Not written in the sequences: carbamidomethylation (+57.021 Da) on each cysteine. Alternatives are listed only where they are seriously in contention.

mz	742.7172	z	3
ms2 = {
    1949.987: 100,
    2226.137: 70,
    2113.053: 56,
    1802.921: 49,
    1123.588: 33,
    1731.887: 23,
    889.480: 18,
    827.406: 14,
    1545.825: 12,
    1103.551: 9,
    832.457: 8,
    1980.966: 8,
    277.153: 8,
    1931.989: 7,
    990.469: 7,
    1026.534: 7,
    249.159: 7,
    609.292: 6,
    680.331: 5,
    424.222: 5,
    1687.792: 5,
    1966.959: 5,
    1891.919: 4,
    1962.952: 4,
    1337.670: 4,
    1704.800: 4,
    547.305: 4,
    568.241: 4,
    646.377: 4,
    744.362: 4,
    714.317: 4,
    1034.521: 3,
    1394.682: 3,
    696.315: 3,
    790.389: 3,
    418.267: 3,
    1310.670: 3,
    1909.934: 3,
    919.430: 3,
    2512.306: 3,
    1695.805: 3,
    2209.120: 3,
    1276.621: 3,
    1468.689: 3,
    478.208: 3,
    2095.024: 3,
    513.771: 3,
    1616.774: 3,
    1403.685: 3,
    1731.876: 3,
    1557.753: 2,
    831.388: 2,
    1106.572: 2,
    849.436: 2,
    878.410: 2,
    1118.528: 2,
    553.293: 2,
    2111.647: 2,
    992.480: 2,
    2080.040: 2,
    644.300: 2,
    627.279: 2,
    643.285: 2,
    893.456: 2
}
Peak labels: 418.267 is y4+ | 547.305 is y5+ +E | 646.377 is y6+ +V | 832.457 is y7+ +W | 889.480 is y8+ +G | 1026.534 is y9+ +H | 513.771 is y9++ | 1123.588 is y10+ +P | 1545.825 is y14+ | 1731.876 is y16+ +GE | 1802.921 is y17+ +A | 1949.987 is y18+ +F | 2113.053 is y19+ +Y | 277.153 is b2+ +IY | 424.222 is b3+ +F | 919.430 is b8+ | 990.469 is b9+ +A | 1103.551 is b10+ +L | 1337.670 is b12+ +PH | 1394.682 is b13+ +G | 1909.934 is b17+ | 1980.966 is b18+ +A | 2080.040 is b19+ +V | 1106.572 is y10-NH3+ | 553.293 is y10-H2O++ | 893.456 is y17-NH3++ | 1931.989 is y18-H2O+ | 2095.024 is y19-H2O+ | 1891.919 is b17-H2O+ | 1962.952 is b18-H2O+ | 249.159 is a2+ | 2226.137 is prec+
Proposed sequence: IYFAGEHTALPHGWVETAVK (0.99)
Mods: none
Molecular formula: C105H152N26O28
Monoisotopic mass: 2225.1269 Da
Precursor error: +1.3 ppm
Explained intensity: 77%
Cleavages seen: 17 of 19
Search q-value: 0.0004
Source protein: L-amino-acid oxidase (Il4i1, O09046)
Residues the ladder does not order: G5-E6, H7-T8

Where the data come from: Species: Mus musculus. Sample details: material: sperm from caudal epididymis; time: 8 weeks old; multiplexed genotypes: Tmem232 knockout and wild type. Proteins were subjected to digestion with trypsin. Acquired on timsTOF Pro. Where isotope peaks gave a fragment's charge, it was converted to its singly charged m/z.